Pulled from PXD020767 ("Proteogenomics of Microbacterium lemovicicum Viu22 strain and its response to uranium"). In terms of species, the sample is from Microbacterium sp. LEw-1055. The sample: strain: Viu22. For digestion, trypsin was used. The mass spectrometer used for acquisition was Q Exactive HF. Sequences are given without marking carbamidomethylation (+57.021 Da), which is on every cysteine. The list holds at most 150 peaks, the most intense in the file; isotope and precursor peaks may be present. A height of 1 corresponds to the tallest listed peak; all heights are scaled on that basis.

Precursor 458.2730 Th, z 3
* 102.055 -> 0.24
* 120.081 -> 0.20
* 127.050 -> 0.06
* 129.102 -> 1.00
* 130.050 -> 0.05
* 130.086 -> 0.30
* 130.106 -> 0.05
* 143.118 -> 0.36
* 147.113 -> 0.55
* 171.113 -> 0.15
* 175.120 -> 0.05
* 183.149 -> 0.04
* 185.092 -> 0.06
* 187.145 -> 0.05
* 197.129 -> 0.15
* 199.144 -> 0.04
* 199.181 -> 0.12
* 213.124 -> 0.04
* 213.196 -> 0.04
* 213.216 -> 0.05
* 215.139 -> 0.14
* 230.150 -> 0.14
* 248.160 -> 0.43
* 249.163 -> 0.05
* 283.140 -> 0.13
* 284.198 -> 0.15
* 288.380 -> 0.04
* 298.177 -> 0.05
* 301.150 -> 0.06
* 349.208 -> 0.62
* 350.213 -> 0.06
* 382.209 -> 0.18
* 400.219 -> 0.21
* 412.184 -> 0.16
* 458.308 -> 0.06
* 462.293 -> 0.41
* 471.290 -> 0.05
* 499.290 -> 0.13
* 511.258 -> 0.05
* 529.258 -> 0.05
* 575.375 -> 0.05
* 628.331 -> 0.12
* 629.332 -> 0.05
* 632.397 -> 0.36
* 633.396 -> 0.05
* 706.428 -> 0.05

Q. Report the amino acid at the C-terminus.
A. That is lysine (K).

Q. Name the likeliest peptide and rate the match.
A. GDKVVELGLITTK
Conf.: 0.99

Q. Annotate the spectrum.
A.
mz,ion
102.055,imm(E)
129.102,y1-H2O
130.086,y1-NH3
130.106,y1-H2O M+1
143.118,int. LG-CO
147.113,y1
171.113,int. LG
187.145,int. IT-CO
197.129,int. IT-H2O
199.144,int. VV
215.139,int. IT
230.150,y2-H2O
248.160,y2
249.163,y2 M+1
283.140,b3-H2O
284.198,int. LGL
301.150,b3
349.208,y3
350.213,y3 M+1
382.209,b4-H2O
400.219,b4
462.293,y4
471.290,a5
499.290,b5
575.375,y5
628.331,b6
629.332,b6 M+1
632.397,y6
633.396,y6 M+1

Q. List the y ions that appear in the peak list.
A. y1, y2, y3, y4, y5 and y6.